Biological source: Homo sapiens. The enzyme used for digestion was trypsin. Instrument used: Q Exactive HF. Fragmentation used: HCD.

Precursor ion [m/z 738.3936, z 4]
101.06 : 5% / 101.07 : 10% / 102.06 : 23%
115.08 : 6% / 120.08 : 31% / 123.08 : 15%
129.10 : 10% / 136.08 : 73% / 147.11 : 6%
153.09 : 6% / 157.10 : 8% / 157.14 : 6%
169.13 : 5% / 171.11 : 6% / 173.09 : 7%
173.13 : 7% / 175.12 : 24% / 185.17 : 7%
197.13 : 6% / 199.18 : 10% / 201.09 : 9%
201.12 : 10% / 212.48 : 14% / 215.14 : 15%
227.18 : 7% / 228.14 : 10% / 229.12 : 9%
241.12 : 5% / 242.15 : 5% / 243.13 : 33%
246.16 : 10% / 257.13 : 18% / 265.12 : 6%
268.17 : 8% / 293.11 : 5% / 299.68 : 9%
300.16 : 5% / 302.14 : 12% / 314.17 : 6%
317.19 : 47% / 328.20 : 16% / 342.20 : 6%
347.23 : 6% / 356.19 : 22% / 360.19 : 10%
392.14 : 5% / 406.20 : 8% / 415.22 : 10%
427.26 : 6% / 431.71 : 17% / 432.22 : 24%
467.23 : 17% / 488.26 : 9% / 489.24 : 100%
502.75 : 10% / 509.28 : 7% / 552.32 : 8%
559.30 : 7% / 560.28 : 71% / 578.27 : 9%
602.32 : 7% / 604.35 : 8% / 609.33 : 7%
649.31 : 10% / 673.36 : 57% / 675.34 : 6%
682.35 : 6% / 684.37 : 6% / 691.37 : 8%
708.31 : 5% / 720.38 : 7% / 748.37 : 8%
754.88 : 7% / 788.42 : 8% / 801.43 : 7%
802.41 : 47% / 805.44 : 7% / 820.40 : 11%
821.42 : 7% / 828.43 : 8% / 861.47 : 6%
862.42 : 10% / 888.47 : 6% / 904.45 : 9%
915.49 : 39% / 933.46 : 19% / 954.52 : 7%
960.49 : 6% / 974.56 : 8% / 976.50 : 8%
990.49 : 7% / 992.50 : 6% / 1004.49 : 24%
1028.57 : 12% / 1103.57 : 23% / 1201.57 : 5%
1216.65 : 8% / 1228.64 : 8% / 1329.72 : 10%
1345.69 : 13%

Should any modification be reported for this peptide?
Yes. Reportable: oxidation on M9 and deamidation on N26.

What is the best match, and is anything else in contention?
VGAGAPVYM(ox)AAVLEYLTAEILELAGN(deam)AAR, 98%

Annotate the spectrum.
102.06 is E immonium; 129.10 is a2; 136.08 is Y immonium; 157.10 is b2; 169.13 is internal-PV-CO; 171.11 is internal-AV; 173.09 is internal-TA; 175.12 is y1; 197.13 is internal-PV; 199.18 is internal-IL-CO; 201.09 is internal-AE; 215.14 is internal-LT; 227.18 is internal-IL; 228.14 is b3; 242.15 is internal-AAV; 243.13 is internal-LE; 246.16 is y2; 257.13 is internal-GAGA; 265.12 is internal-EY-CO; 268.17 is internal-APV; 293.11 is internal-EY; 302.14 is internal-TAE; 314.17 is internal-AEI; 317.19 is y3; 328.20 is a5; 342.20 is internal-VLE; 356.19 is b5; 360.19 is internal-PVY; 406.20 is internal-LEY; 415.22 is internal-LTAE; 427.26 is internal-AEIL; 432.22 is y4; 489.24 is y5; 552.32 is b7; 560.28 is y6; 649.31 is internal-PVYM(ox)AA; 673.36 is y7; 802.41 is y8; 862.42 is b9; 915.49 is y9; 933.46 is b10; 1004.49 is b11; 1028.57 is y10; 1103.57 is b12; 1216.65 is b13; 1228.64 is y12; 1329.72 is y13; 1345.69 is b14

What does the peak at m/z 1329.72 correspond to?
m/z 1329.72 corresponds to y13, i.e. the last 13 residues (TAEILELAGNAAR), charge 1+.

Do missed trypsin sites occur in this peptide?
There are none.